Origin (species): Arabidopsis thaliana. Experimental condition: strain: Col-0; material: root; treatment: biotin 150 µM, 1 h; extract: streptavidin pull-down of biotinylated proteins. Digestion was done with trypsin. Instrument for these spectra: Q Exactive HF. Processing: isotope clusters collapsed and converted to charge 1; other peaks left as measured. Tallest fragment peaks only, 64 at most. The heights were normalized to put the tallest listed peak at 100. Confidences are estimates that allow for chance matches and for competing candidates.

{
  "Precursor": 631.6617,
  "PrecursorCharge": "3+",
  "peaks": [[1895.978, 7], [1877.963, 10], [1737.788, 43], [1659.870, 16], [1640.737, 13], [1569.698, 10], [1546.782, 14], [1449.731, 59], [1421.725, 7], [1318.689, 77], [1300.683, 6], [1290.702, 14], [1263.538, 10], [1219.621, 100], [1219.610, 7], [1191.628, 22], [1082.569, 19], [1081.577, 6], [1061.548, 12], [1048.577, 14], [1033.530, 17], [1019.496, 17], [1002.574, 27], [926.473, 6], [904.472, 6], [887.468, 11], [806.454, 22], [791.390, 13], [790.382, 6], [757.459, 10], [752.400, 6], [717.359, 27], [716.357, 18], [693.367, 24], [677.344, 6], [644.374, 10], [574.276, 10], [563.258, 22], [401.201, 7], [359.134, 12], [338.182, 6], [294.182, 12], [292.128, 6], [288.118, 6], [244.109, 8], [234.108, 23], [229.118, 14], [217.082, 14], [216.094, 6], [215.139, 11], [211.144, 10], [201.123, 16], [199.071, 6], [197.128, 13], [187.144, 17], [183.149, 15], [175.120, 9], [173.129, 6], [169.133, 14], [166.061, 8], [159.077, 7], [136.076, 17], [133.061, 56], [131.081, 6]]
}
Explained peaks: 133.061 [y(1) +N], 234.108 [y(2) +T], 159.077 [b(2) +AS], 288.118 [b(3) +E], 401.201 [b(4) +L], 926.473 [b(8)], 1082.569 [b(10) +GV], 1219.621 [b(11) +H], 1318.689 [b(12) +V], 1449.731 [b(13) +M], 1546.782 [b(14) +P], 1659.870 [b(15) +L], 217.082 [y(2)-NH3], 1300.683 [b(12)-H2O], 716.357 [b(13)-H2O²⁺], 131.081 [a(2)], 1191.628 [a(11)], 1290.702 [a(12)], 183.149 [int PL-CO], 187.144 [int LT-CO], 197.128 [int LT-H2O], 211.144 [int PL], 215.139 [int LT]
Top hit: ASELLHQFGVHVMPLTN
Confidence: very strong, 99%
Chemical formula: C85H133N23O24S
Share of listed intensity explained: 51%
Bonds covered: 11 of 16
Protein: Jacalin-related lectin 33 (JAL33, O04311)
Species: Arabidopsis thaliana
Order taken from the database: A1-S2, L5-F8, G9-V10